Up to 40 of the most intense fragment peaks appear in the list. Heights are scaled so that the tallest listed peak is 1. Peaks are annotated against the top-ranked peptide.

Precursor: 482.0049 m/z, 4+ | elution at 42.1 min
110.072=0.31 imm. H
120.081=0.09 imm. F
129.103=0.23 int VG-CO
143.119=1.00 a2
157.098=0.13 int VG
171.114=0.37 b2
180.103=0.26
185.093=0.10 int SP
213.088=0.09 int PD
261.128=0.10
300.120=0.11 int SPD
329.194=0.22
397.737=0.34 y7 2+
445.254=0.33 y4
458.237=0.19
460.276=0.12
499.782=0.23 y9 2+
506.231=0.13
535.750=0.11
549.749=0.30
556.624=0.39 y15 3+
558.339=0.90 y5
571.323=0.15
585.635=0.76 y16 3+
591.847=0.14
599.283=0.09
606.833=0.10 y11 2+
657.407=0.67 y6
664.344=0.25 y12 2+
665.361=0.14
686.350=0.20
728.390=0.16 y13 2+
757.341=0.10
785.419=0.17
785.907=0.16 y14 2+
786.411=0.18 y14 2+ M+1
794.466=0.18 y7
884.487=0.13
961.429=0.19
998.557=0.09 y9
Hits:
  AVSPDKDVDGFHVINVGR [very high]
Modifications: none
Elemental formula: C84H133N25O27
Theoretical neutral mass: 1923.9803 Da
Backbone bonds with an ion: 11 of 17
From protein: Bifunctional methylenetetrahydrofolate dehydrogenase/cyclohydrolase, mitochondrial (MTHFD2, P13995)
Organism: Homo sapiens
Precursor neutral mass: 1923.990 Da
Residues the ladder does not order: A1-V2, V8-D9, G10-F11, N15-R18

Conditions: The biological source of the sample is Homo sapiens. Fragmentation by HCD.